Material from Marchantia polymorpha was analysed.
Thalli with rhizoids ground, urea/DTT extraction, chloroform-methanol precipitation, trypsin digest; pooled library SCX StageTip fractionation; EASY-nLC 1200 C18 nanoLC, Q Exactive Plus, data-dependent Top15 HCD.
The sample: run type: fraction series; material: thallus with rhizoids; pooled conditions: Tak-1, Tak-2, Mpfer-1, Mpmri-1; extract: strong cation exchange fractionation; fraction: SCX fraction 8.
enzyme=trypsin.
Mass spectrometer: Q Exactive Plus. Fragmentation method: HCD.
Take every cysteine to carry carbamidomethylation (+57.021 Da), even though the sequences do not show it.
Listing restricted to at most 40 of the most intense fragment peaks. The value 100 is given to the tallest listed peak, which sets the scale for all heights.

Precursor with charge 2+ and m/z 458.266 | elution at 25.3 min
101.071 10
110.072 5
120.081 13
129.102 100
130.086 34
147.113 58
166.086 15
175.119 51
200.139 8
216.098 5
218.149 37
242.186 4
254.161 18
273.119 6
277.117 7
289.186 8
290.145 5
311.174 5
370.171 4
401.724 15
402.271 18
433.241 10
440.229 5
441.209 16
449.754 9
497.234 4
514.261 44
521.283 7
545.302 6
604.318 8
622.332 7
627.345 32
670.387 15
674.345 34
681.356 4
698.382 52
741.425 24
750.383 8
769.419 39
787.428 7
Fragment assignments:
y1	147.113
y2	218.149
y3	289.186
y4	402.271
b4	514.261
b5	627.345
b6	698.382
b7	769.419
y1-H2O	129.102
y1-NH3	130.086
y2-H2O	200.139
b4-NH3	497.234
b6-NH3	681.356
a6	670.387
a7	741.425
precursor-NH3++	449.754
Hits:
- RLEDLAAK [confident]
Calculated monoisotopic mass: 914.5185 Da; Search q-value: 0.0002; Residues whose order the peaks leave open: R1-D4